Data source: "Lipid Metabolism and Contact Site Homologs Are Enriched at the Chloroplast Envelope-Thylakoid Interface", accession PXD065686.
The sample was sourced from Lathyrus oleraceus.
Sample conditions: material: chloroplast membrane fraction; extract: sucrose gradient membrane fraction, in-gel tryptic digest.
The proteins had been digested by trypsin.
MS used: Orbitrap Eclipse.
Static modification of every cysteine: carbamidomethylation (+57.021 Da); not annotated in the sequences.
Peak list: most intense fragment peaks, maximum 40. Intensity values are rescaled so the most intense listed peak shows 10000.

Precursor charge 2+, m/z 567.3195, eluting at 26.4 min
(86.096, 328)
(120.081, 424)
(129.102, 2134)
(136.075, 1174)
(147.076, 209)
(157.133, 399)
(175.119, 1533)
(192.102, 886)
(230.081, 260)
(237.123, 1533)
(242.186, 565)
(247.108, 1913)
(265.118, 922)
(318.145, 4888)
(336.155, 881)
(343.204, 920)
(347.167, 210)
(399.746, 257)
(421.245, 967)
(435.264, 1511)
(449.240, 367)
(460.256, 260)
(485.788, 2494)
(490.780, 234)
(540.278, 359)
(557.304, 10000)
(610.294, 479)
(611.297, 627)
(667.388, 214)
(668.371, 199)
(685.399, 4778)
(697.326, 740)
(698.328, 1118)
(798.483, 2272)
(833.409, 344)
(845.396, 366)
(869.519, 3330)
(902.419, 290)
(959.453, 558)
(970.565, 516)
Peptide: YTAIKPLGDR
Match confidence: near certain, 99%
Alternatives: none
Modified residues: none | Chemical formula: C51H84N14O15 | Theoretical neutral mass: 1132.6241 Da | Mass error: +0.3 ppm | Intensity explained: 82% | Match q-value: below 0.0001
Ion assignments:
(86.096, 328) "imm L/I"
(120.081, 424) "?"
(129.102, 2134) "?"
(136.075, 1174) "imm Y"
(147.076, 209) "?"
(157.133, 399) "?"
(175.119, 1533) "y1"
(192.102, 886) "?"
(230.081, 260) "?"
(237.123, 1533) "a2"
(242.186, 565) "int IK"
(247.108, 1913) "b2-H2O"
(265.118, 922) "b2"
(318.145, 4888) "b3-H2O"
(336.155, 881) "b3"
(343.204, 920) "y6++"
(347.167, 210) "y3"
(399.746, 257) "y7++"
(421.245, 967) "a4"
(435.264, 1511) "y8++"
(449.240, 367) "b4"
(460.256, 260) "y4"
(485.788, 2494) "y9++"
(490.780, 234) "?"
(540.278, 359) "y5-NH3"
(557.304, 10000) "y5"
(610.294, 479) "?"
(611.297, 627) "?"
(667.388, 214) "y6-H2O"
(668.371, 199) "y6-NH3"
(685.399, 4778) "y6"
(697.326, 740) "?"
(698.328, 1118) "?"
(798.483, 2272) "y7"
(833.409, 344) "?"
(845.396, 366) "?"
(869.519, 3330) "y8"
(902.419, 290) "?"
(959.453, 558) "?"
(970.565, 516) "y9"